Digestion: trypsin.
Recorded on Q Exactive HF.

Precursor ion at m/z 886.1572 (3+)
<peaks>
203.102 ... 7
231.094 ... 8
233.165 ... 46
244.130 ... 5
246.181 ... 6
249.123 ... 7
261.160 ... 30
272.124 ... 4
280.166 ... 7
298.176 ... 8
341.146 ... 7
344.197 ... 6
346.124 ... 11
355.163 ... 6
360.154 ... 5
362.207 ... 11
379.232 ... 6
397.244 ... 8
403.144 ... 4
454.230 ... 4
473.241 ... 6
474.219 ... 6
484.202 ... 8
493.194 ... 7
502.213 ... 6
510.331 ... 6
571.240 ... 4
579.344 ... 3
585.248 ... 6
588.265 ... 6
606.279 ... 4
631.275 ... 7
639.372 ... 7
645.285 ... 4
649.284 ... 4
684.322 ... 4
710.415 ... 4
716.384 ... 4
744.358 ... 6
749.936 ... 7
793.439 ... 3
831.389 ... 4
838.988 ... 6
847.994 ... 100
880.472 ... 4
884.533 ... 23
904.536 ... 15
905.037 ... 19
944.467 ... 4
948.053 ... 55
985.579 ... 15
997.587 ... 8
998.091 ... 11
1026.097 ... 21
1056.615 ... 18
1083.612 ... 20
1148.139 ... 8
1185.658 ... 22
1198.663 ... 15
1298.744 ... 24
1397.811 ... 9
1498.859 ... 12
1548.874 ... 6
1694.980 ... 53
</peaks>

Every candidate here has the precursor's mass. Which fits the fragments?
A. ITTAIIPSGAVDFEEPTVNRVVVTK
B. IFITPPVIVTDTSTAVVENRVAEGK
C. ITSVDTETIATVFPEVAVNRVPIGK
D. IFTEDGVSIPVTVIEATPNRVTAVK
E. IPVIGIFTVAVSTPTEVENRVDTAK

The peptide is IFTEDGVSIPVTVIEATPNRVTAVK (D).

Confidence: near certain, 99%
Ions assigned: {"246.18": "y2 +VK", "884.53": "y8", "985.58": "y9 +T", "1056.62": "y10 +A", "1185.66": "y11 +E", "1298.74": "y12 +I", "1397.81": "y13 +V", "1498.86": "y14 +T", "749.94": "y14++", "1694.98": "y16 +PV", "847.99": "y16++", "904.54": "y17++ +I", "948.05": "y18++ +S", "997.59": "y19++ +V", "1026.10": "y20++ +G", "1083.61": "y21++ +D", "1148.14": "y22++ +E", "1198.66": "y23++ +T", "261.16": "b2 +IF", "362.21": "b3 +T", "606.28": "b5 +ED", "838.99": "y16-H2O++", "344.20": "b3-H2O", "473.24": "b4-H2O", "588.27": "b5-H2O", "645.29": "b6-H2O", "744.36": "b7-H2O", "831.39": "b8-H2O", "944.47": "b9-H2O", "233.17": "a2", "244.13": "int. GVS", "249.12": "int. FT", "272.12": "int. DGV", "280.17": "int. SIP-H2O", "298.18": "int. SIP", "346.12": "int. TED", "397.24": "int. VSIP", "403.14": "int. TEDG", "493.19": "int. FTED", "510.33": "int. PVTVI", "639.37": "int. PVTVIE", "905.04": "y17++ 13C", "998.09": "y19++ 13C"}